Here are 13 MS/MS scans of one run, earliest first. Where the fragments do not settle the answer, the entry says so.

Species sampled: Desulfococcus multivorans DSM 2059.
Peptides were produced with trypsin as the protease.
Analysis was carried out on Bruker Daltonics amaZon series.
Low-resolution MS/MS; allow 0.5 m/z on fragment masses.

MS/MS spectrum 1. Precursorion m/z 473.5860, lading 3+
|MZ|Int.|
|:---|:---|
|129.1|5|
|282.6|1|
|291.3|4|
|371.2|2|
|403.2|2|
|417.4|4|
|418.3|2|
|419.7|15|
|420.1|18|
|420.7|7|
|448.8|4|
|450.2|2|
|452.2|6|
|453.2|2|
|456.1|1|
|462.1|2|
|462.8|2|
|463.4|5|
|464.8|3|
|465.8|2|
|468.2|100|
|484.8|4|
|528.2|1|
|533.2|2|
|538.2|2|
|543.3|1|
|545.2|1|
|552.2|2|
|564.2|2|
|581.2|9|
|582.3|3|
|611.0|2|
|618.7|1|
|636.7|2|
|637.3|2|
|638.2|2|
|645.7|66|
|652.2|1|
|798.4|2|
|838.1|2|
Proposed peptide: KSVHEPC[Carbamidomethyl]YTGLK
How sure: very strong, 99%
Intensity explained: 35%; Measured neutral mass: 1417.736 Da; Order not fixed by the main ion series: S2-H4, E5-K12
Fragment assignments:
y11^2: 645.7
b4: 452.2
y1-18: 129.1
y7^2 or b7^2: 419.7
y5 or b5: 581.2
b4 iso1: 453.2

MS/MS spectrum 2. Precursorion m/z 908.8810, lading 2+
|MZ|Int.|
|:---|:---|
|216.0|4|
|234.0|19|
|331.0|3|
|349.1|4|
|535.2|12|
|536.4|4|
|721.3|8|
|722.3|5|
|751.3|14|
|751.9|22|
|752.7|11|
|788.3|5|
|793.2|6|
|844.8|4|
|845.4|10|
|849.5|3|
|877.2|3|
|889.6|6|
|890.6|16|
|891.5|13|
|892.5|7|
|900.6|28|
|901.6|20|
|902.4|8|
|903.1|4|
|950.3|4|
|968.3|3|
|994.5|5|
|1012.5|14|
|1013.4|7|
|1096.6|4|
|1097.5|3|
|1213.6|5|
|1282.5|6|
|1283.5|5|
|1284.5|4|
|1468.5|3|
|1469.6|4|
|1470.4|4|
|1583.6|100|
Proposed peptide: WEC[Carbamidomethyl]ETVYKGEGEDSK
How sure: very strong, 99%
Intensity explained: 62%; Measured neutral mass: 1815.747 Da; Order not fixed by the main ion series: W1-E2, C3-V6, G9-E10, G11-E12, S14-K15
Fragment assignments:
y2: 234.0
y3: 349.1
y5: 535.2
y7: 721.3
y8: 849.5
y9: 1012.5
y13^2: 751.3
b7: 968.3
b8: 1096.6
b10: 1282.5
b12: 1468.5
b13: 1583.6
y3-18: 331.0
y9-18: 994.5
b6-17: 788.3
b7-18: 950.3
p-17^2: 900.6
y5 iso1: 536.4
y9 iso1: 1013.4
b8 iso1: 1097.5
b10 iso1: 1283.5

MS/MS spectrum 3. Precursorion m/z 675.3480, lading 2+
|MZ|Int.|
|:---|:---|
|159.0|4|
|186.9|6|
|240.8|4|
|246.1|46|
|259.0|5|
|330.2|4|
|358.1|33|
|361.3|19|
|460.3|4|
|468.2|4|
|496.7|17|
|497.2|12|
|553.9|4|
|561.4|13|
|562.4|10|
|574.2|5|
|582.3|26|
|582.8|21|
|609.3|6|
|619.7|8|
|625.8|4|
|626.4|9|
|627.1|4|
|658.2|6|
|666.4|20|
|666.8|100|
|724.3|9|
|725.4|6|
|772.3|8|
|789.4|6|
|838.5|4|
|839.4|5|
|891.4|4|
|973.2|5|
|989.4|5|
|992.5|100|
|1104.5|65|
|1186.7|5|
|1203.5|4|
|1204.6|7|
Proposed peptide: VSGNPGNYTVDVK
How sure: very strong, 99%
Intensity explained: 79%; Measured neutral mass: 1348.681 Da; Order not fixed by the main ion series: P5-G6
Fragment assignments:
y2: 246.1
y3: 361.3
y4: 460.3
y5: 561.4
y6: 724.3
y7: 838.5
y9: 992.5
y9^2: 496.7
y10^2: 553.9
y11^2: 582.3
y12^2: 625.8
b4: 358.1
b7: 626.4
b8: 789.4
b10: 989.4
b11: 1104.5
b12: 1203.5
b7-17: 609.3
b8-17: 772.3
b12-17: 1186.7
a2: 159.0
a4: 330.2
p-18^2: 666.8

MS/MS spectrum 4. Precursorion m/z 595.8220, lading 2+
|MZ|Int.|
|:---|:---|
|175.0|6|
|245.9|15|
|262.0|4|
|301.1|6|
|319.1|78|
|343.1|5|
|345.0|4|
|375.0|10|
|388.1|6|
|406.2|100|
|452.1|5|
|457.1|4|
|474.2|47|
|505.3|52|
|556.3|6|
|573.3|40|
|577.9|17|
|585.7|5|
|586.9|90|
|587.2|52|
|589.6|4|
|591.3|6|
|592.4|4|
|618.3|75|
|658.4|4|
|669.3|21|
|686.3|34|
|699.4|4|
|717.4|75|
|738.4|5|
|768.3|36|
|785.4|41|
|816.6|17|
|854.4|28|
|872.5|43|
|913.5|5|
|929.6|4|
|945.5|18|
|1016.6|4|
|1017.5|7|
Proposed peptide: MNEVVIVSGSR
How sure: very strong, 99%
Intensity explained: 87%; Measured neutral mass: 1189.629 Da; Order not fixed by the main ion series: M1-N2
Fragment assignments:
y1: 175.0
y2: 262.0
y3: 319.1
y4: 406.2
y5: 505.3
y6: 618.3
y7: 717.4
y8: 816.6
y9: 945.5
b2: 245.9
b3: 375.0
b4: 474.2
b5: 573.3
b6: 686.3
b7: 785.4
b8: 872.5
b9: 929.6
b10: 1016.6
y3-18: 301.1
y7-18: 699.4
b4-17: 457.1
b5-17: 556.3
b6-17: 669.3
b7-17: 768.3
b8-18: 854.4
a6: 658.4
p-18^2: 586.9

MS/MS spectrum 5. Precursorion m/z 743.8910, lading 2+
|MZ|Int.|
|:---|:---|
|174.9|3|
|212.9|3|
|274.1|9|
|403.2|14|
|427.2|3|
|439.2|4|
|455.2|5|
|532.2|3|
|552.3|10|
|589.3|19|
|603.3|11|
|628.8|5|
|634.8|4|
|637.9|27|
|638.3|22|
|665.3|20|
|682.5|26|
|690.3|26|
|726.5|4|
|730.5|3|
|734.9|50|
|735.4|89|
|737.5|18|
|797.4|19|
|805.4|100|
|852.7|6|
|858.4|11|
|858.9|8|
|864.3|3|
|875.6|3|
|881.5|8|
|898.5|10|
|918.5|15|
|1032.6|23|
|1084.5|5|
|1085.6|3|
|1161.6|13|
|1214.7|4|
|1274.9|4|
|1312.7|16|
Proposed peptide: VLLENIDTGEEVR
How sure: very strong, 99%
Intensity explained: 68%; Measured neutral mass: 1485.767 Da; Order not fixed by the main ion series: V1-L2
Fragment assignments:
y2: 274.1
y3: 403.2
y4: 532.2
y5: 589.3
y6: 690.3
y7: 805.4
y8: 918.5
y9: 1032.6
y10: 1161.6
y11^2: 637.9
b4: 455.2
b6: 682.5
b7: 797.4
b8: 898.5
b10: 1084.5
b12: 1312.7
y11-18^2: 628.8
b5-17: 552.3
b6-17: 665.3
b8-17: 881.5
a4: 427.2
p-18^2: 734.9
b10 iso1: 1085.6

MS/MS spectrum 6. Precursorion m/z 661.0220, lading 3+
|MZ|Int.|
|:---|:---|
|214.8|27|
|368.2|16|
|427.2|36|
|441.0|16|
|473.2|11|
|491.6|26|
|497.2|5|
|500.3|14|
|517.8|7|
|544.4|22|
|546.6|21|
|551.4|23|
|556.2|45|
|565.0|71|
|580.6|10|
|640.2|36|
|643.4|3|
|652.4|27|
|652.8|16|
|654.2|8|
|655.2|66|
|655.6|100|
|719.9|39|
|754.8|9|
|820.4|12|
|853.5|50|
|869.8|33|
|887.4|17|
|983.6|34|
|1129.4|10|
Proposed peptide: LEVYHQQTEPLVAYYK
How sure: strong, 90%
Intensity explained: 42%; Measured neutral mass: 1980.044 Da; Order not fixed by the main ion series: L1-E2, Y4-T8, P10-L11, Y14-K16
Fragment assignments:
y3: 473.2
y4: 544.4
y5: 643.4
y7: 853.5
y7^2: 427.2
y13^2: 820.4
y14^2: 869.8
y14^3: 580.6
b8^2: 500.3
b9^2: 565.0
b13^2: 754.8
p-18^3: 655.2

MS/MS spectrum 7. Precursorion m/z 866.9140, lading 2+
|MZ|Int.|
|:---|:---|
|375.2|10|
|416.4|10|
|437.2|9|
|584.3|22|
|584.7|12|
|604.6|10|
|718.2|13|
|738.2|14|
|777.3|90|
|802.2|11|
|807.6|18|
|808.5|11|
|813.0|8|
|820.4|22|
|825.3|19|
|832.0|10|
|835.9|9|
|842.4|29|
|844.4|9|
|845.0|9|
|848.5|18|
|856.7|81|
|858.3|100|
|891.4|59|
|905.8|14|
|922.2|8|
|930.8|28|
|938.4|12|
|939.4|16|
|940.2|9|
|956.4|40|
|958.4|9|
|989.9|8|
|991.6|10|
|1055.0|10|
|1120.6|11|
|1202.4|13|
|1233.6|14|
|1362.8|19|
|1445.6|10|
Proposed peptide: C[Carbamidomethyl]PLEQTLNPDQFDR
How sure: strong, 90%
Intensity explained: 47%; Measured neutral mass: 1731.813 Da; Order not fixed by the main ion series: C1-E4, Q5-L7, P9-Q11, F12-R14
Fragment assignments:
y3: 437.2
y6: 777.3
y7: 891.4
y10: 1233.6
b7: 842.4
b8: 956.4
b7-17: 825.3
b8-18: 938.4
b8-17: 939.4
p-18^2: 858.3
b8-17 iso1: 940.2

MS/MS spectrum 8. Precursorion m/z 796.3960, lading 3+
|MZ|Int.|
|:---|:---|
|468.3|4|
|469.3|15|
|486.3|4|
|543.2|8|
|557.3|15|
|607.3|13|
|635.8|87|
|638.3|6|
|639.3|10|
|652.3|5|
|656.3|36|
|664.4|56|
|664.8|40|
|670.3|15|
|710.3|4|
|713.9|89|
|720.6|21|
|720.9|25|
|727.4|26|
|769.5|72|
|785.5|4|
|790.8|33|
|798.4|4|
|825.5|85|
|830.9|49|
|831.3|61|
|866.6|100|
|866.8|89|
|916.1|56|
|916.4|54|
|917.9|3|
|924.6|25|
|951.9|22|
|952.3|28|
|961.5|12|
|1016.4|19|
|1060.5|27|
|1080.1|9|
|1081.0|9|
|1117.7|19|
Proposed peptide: IDQEAVAAYVGGEFPSNAGAHAGR
How sure: very strong, 99%
Intensity explained: 60%; Measured neutral mass: 2386.166 Da; Order not fixed by the main ion series: I1-D2, F14-N17, A18-R24
Fragment assignments:
y7: 639.3
y12^2: 607.3
y13^2: 635.8
y14^2: 664.4
y15^2: 713.9
y17^2: 831.3
y18^2: 866.6
y19^2: 916.1
y20^2: 951.9
y21^2: 1016.4
y22^2: 1080.1
y22^3: 720.6
b4: 486.3
b5: 557.3
b6: 656.3
b7: 727.4
b8: 798.4
b9: 961.5
b10: 1060.5
b11: 1117.7
b13^2: 652.3
b4-18: 468.3
b6-18: 638.3
b7-17: 710.3
b4-17 or y10^2: 469.3
p-18^3: 790.8

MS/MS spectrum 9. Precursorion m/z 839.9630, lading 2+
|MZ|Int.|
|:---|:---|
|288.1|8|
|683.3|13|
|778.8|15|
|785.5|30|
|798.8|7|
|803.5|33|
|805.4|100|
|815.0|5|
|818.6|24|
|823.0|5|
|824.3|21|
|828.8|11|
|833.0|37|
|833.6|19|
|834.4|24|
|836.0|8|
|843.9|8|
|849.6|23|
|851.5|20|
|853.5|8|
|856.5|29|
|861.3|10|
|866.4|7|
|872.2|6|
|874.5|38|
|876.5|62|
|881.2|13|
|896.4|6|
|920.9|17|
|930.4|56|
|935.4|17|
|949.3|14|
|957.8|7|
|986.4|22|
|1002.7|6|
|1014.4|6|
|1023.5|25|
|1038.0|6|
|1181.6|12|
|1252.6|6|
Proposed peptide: AELIAGTFAPFSGELR
How sure: strong, 90%
Intensity explained: 45%; Measured neutral mass: 1677.911 Da; Order not fixed by the main ion series: A1-L3, G6-T7, P10-R16
Fragment assignments:
y7: 805.4
y8: 876.5
y9: 1023.5
y11: 1181.6
y12: 1252.6
y13^2: 683.3
b8: 803.5
b9: 874.5
b8-18: 785.5
b9-18: 856.5

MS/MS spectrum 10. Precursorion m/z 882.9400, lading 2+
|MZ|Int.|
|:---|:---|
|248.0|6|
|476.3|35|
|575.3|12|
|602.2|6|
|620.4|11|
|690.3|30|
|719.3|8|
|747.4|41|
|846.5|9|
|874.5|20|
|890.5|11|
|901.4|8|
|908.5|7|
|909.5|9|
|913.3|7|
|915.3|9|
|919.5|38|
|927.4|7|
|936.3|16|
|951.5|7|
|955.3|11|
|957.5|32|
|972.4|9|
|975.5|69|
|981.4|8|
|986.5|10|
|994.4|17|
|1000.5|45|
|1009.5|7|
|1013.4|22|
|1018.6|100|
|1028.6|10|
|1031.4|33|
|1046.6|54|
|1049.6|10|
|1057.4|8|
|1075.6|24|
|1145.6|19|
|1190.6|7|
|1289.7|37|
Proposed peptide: MTQAVESAAERMRER
How sure: weak, 60%
Other candidates: another sequence or form (weak, 40%)
Measured neutral mass: 1763.865 Da
Fragment assignments:
y8: 1018.6
b10-18: 1000.5
a7: 719.3
y5 or b7: 747.4

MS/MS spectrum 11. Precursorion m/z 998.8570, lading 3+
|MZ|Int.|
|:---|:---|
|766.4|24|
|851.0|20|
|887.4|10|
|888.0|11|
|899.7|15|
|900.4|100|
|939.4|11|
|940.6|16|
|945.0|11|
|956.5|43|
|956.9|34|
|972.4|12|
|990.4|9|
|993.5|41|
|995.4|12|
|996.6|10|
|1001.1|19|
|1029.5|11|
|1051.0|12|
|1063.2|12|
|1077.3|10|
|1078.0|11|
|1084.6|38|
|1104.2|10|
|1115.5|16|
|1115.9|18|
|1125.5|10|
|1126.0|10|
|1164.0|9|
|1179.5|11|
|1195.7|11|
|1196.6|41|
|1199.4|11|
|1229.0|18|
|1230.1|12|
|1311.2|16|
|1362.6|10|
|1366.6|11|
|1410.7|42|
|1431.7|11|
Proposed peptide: WLYHEILEPGILVHVAEGGDEVYTVR
How sure: strong, 90%
Intensity explained: 50%; Measured neutral mass: 2993.549 Da; Order not fixed by the main ion series: W1-I6, L7-E8, P9-V13, A16-E17, G19-D20, Y23-V25
Fragment assignments:
y6: 766.4
y9: 995.4
y11: 1195.7
y13: 1431.7
y18^2: 956.5
y20^2: 1077.3
b8: 1084.6
b14^2: 851.0
b15^2: 900.4
b18^2: 1029.5
b20^2: 1115.5
b21^2: 1179.5
b22^2: 1229.0
b25^2: 1410.7
y9 iso1: 996.6

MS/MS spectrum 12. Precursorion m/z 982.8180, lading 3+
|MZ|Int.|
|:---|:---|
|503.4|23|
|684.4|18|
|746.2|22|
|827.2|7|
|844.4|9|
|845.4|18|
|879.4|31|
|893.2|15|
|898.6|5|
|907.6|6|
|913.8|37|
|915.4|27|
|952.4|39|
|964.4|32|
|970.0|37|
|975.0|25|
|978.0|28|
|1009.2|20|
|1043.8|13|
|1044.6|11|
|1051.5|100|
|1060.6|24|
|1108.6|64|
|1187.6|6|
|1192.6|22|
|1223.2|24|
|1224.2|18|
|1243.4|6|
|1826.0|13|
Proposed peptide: GPISAMSSIAQSLEDGPIAIYDVEDDPR
How sure: strong, 90%
Intensity explained: 60%; Measured neutral mass: 2945.432 Da; Order not fixed by the main ion series: G1-S8, S12-L13, E14-I18, D22-E24, D25-R28
Fragment assignments:
y7: 845.4
y10: 1192.6
y17^2: 952.4
y20^2: 1108.6
b9: 844.4
b10: 915.4
b13: 1243.4
b19: 1826.0
b19^2: 913.8
b20^2: 970.0
b21^2: 1051.5
b24^2: 1223.2
y7-18: 827.2
b10-17: 898.6
b11 or y19-17^2: 1043.8

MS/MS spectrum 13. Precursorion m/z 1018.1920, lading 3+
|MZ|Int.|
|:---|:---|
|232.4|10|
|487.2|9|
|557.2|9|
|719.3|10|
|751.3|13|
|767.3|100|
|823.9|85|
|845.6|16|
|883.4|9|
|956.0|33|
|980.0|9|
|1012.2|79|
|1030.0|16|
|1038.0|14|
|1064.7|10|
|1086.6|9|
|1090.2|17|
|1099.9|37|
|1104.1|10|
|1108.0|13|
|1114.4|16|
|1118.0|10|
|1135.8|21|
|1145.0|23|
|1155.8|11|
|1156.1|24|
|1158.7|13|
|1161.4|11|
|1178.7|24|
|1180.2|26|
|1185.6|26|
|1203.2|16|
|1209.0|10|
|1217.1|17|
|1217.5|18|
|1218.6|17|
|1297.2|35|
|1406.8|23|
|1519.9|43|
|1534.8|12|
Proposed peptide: IDIQPVVADLIAGTLPMIDETQVC[Carbamidomethyl]GGGGGR
How sure: weak, 60%
Other candidates: another sequence or form (weak, 40%)
Measured neutral mass: 3051.554 Da
Fragment assignments:
y8: 719.3
y15^2: 767.3
y16^2: 823.9
y23^2: 1145.0
b10: 1064.7
b14: 1406.8
b15: 1519.9
b21^2: 1104.1
b23^2: 1217.5
b24^2: 1297.2
b22-18^2: 1158.7
p-18^3: 1012.2